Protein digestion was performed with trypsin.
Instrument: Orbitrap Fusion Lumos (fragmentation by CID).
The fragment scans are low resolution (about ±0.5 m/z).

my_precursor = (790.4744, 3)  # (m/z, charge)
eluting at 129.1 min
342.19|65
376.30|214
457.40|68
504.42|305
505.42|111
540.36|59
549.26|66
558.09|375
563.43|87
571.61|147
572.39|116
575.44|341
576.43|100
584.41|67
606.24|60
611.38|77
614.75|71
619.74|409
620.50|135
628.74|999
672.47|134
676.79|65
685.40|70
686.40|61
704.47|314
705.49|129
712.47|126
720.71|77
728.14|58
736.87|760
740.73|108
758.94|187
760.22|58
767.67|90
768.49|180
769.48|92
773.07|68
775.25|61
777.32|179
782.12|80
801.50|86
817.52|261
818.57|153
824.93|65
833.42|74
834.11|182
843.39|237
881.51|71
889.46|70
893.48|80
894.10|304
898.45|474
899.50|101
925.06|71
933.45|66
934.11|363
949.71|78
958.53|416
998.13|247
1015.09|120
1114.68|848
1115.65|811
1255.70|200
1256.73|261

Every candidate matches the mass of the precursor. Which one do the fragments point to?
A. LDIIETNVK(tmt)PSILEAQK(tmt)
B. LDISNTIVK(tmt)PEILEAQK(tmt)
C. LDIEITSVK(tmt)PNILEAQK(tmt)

A: LDIIETNVK(tmt)PSILEAQK(tmt). The matched b and y ions number 23 for A, 12 for B and 19 for C.

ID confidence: 99%
Assigned peaks:
b3	342.19
y1	376.30
y2	504.42
y2 isotope	505.42
y8++	558.09
y3	575.44
y3 isotope	576.43
b5	584.41
b9++	628.74
b6	685.40
y4	704.47
y4 isotope	705.49
b11++	720.71
y9++	736.87
b12++ or y10-H2O++	777.32
y5	817.52
y5 isotope	818.57
y11++	843.39
b8-NH3	881.51
y12++	893.48
b8 or b14++	898.45
y13++	958.53
y14++	1015.09
y8	1114.68
b9	1255.70